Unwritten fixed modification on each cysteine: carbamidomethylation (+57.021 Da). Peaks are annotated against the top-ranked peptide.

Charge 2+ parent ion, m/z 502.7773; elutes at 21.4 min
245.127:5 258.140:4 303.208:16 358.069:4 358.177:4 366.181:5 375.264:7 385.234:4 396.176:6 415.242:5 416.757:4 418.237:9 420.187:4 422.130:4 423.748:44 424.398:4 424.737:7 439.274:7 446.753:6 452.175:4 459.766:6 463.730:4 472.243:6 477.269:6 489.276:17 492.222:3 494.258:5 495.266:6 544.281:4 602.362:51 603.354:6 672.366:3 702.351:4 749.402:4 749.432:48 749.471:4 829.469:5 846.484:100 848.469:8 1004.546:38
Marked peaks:
303.208  y2 +KR
418.237  y3 +D
489.276  y4 +A
602.362  y5 +L
749.432  y6 +F
846.484  y7 +P
423.748  y7^2
702.351  b7
472.243  y4-NH3
829.469  y7-NH3
494.258  prec-NH3^2
1004.546  prec
245.127  int. PF
Rank 1: SAPFLADKR
Probability correct: 99%
Modified residues: none
Elemental formula: C45H73N13O13
Monoisotopic mass: 1003.5451 Da
Mass error: -5.0 ppm
Explained intensity: 73%
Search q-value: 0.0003
Protein's organism: Caulobacter vibrioides
Observed mass: 1003.540 Da
Termini: one end was not made by the enzyme

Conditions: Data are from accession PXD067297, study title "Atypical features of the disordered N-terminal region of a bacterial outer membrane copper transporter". The sample is from Caulobacter vibrioides NA1000. Experimental condition: strain: NA1000; medium: PYE. Cleavage enzyme: trypsin. Tandem mass spectra were obtained on timsTOF Pro.